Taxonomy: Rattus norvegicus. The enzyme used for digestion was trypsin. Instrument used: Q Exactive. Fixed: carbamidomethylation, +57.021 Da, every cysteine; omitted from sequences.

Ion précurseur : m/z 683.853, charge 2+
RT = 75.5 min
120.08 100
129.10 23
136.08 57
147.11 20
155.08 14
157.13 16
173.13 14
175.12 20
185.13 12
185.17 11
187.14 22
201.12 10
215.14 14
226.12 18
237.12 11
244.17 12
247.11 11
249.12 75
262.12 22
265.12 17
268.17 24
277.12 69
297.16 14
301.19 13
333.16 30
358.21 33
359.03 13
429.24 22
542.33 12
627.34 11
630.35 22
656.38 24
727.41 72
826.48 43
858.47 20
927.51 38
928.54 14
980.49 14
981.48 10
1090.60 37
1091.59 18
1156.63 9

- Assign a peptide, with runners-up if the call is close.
  #1 FEYTVANLAGGPK (confident)

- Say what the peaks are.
  imm. F 120.08, a2+ 249.12, y8+ 727.41, b2+ 277.12, imm. Y 136.08, y9+ 826.48, y10+ 927.51, y11+ 1090.60, y4+ 358.21, y7+ 656.38, y1-H2O+ 129.10, y5+ 429.24, y1+ 147.11, int(YT) 265.12, int(LA-CO) 157.13, int(TV-CO) 173.13, int(GP) 155.08, y3+ 301.19, y2+ 244.17, int(LA) 185.13, y6+ 542.33, int(YT-CO) 237.12, int(YT-H2O) 247.11, int(TV) 201.12

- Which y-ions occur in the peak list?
  y1, y2, y3, y4, y5, y6, y7, y8, y9, y10 and y11.

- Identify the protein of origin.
  Lysophosphatidic acid phosphatase type 6 (Acp6, F6Q1U6), residues 77 to 89.

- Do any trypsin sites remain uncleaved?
  Missed cleavages: none.